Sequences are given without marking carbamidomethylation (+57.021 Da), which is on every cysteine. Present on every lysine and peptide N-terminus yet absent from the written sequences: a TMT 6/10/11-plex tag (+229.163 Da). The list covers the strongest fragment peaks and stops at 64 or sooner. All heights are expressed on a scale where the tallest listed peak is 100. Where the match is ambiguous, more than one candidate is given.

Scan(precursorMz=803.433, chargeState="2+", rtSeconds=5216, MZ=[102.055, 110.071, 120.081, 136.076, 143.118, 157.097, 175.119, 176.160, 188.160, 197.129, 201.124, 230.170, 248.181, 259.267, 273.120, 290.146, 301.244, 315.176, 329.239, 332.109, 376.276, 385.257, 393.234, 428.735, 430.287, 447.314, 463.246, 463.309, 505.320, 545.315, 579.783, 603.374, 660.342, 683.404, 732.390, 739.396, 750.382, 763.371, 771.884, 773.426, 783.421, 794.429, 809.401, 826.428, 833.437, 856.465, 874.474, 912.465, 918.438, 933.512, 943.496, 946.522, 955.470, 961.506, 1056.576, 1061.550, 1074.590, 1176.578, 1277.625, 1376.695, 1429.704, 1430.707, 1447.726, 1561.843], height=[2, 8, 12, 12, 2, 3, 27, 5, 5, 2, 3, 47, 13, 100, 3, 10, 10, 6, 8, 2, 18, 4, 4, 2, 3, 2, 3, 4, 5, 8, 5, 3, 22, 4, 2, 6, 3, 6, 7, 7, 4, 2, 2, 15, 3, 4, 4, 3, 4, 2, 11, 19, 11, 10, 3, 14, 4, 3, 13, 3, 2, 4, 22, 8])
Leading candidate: VTDDLTSLLEDR 99%
Modifications: only the fixed ones
Calculated mass: 1604.8460 Da
Matched intensity: 44%
Cleavages seen: 10 of 11
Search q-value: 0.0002
Source protein: Transcription-repair-coupling factor (mfd, P37474)
Location: 66-77
Species: Bacillus subtilis
Fragment matches:
m/z 102.055: E immonium
m/z 175.119: y1
m/z 230.170: cleaved tag
m/z 273.120: y2-NH3
m/z 290.146: y2
m/z 301.244: a1
m/z 329.239: b1
m/z 332.109: internal TDD
m/z 430.287: b2
m/z 545.315: b3
m/z 579.783: y10-H2O++
m/z 660.342: b4
m/z 732.390: y6
m/z 773.426: b5
m/z 794.429: prec-H2O++
m/z 833.437: y7
m/z 856.465: b6-H2O
m/z 874.474: b6
m/z 933.512: a7
m/z 943.496: b7-H2O
m/z 946.522: y8
m/z 961.506: b7
m/z 1056.576: b8-H2O
m/z 1061.550: y9
m/z 1074.590: b8
m/z 1176.578: y10
m/z 1277.625: y11

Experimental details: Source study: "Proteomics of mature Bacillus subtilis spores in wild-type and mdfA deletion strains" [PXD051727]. Organism(s): Bacillus subtilis PY79. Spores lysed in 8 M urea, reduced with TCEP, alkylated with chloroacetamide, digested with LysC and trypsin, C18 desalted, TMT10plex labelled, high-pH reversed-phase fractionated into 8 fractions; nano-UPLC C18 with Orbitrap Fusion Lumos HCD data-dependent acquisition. Conditions of this sample: strain: PY79; material: mature spores; extract: high pH reversed-phase peptide fraction; fraction: 2. Proteins were proteolysed with trypsin.